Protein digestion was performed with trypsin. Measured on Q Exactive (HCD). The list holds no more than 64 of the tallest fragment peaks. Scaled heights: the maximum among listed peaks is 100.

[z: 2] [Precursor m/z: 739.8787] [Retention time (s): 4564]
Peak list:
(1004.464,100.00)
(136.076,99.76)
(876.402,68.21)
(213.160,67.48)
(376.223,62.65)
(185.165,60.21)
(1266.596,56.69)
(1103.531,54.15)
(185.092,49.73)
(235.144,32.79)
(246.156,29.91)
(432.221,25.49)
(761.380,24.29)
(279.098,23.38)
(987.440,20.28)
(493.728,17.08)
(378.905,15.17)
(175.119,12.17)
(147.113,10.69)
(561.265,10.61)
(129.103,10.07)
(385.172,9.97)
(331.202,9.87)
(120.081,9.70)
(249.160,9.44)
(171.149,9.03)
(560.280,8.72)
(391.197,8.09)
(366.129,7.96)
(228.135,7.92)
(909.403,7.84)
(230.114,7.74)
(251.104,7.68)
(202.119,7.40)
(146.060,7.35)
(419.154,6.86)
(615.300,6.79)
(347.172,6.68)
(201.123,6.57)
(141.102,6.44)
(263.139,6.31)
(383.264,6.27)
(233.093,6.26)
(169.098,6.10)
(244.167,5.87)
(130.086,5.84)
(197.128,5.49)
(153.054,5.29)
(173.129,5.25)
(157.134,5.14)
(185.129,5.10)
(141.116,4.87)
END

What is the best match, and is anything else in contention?
VLYVQDSLEGEAR
Posterior probability: 99%

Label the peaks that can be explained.
  175.119 y1 +R
  246.156 y2 +A
  432.221 y4 +GE
  561.265 y5 +E
  761.380 y7 +SL
  876.402 y8 +D
  1004.464 y9 +Q
  1103.531 y10 +V
  1266.596 y11 +Y
  213.160 b2 +VL
  376.223 b3 +Y
  987.440 y9-NH3
  493.728 y9-H2O^2
  185.165 a2
  173.129 internal SL-CO
  201.123 internal SL
  228.135 internal VQ
  235.144 internal YV-CO
  263.139 internal YV
  391.197 internal YVQ
  136.076 imm. Y